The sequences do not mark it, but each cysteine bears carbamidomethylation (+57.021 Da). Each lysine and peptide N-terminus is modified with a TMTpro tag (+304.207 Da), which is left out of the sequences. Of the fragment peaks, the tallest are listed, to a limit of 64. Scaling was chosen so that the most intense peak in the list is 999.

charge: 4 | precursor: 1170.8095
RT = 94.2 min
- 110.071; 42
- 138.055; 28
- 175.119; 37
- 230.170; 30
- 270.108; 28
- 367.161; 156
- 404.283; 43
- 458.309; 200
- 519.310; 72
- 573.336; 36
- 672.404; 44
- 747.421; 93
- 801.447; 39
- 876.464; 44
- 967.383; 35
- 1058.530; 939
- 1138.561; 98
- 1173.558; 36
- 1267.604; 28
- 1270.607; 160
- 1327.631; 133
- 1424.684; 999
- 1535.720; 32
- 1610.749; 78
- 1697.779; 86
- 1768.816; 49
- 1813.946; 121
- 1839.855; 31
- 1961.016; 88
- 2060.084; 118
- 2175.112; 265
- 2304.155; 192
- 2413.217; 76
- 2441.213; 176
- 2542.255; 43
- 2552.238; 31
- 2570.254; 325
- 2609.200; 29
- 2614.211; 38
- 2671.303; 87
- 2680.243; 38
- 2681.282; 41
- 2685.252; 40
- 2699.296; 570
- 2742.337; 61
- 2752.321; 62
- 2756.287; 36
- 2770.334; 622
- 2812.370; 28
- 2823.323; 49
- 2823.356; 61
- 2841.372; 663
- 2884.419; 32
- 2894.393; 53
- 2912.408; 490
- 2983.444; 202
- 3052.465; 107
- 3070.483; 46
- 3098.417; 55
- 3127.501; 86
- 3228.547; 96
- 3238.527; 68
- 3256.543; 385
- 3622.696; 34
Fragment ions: 175.12: y1, 458.31: y4, 573.34: y5, 672.40: y6, 801.45: y7, 1058.53: y9, 1173.56: y10, 1270.61: y11, 1327.63: y12, 1424.68: y13, 1610.75: y15, 1697.78: y16, 1768.82: y17, 1839.86: y18, 404.28: b1, 519.31: b2, 747.42: b4, 876.46: b5, 1138.56: b7, 1267.60: b8, 1813.95: b10, 1961.02: b11, 2060.08: b12, 2175.11: b13, 2304.16: b14, 2441.21: b15, 2570.25: b16, 2699.30: b17, 2770.33: b18, 2841.37: b19, 2912.41: b20, 2983.44: b21, 3070.48: b22, 3127.50: b23, 3256.54: b24, 3622.70: b28, 2552.24: b16-H2O, 2681.28: b17-H2O, 2752.32: b18-H2O, 2823.36: b19-H2O, 2894.39: b20-H2O, 3052.47: b22-H2O, 3238.53: b24-H2O, 2413.22: a15, 2542.26: a16, 2671.30: a17, 2742.34: a18, 2884.42: a20, 3228.55: a24, 270.11: int. GPD, 367.16: int. PGPD, 110.07: imm H
Matches:
1) VDIDEFDENKFVDEHEEAAAASGEPGPDPCEVDGLLR - confident, 99%
Modifications: only the fixed ones
Chemical formula: C189[13C]14H309N47[15N]4O73S
Calculated mass: 4679.2107 Da
Error: -0.4 ppm
Bond coverage: 30 of 36
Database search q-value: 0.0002
Protein: Actin-related protein 2/3 complex subunit 5-like protein (Arpc5l, A1L108)
Residues: 13-49
Protein's organism: Rattus norvegicus
Precursor neutral mass: 4679.209 Da
Residues the ladder does not order: I3-D4, F6-D7, N9-K10, P29-C30, G34-L36

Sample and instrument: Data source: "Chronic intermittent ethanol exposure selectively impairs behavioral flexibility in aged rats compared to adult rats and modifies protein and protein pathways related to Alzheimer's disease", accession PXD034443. The sample under study is from Rattus norvegicus. The protein sample was treated with trypsin for digestion. Acquisition was done on Q Exactive HF.